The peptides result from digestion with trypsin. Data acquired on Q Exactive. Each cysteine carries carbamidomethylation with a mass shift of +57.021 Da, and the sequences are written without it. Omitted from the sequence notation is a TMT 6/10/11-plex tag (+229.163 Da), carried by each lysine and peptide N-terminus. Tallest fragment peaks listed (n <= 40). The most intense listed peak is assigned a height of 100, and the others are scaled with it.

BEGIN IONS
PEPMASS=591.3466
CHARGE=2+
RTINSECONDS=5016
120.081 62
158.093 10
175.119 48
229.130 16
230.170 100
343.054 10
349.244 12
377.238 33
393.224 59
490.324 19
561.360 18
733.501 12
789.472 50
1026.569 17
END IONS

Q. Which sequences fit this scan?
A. FIALDFAR [very high]

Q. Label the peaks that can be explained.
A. {"imm. F": 120.081, "y1-NH3": 158.093, "y1": 175.119, "y2-NH3": 229.130, "cleaved tag": 230.170, "a1": 349.244, "b1": 377.238, "y3": 393.224, "b2": 490.324, "b3": 561.360, "b5": 789.472}

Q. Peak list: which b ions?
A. b1, b2, b3 and b5.

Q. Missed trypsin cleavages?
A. No, none.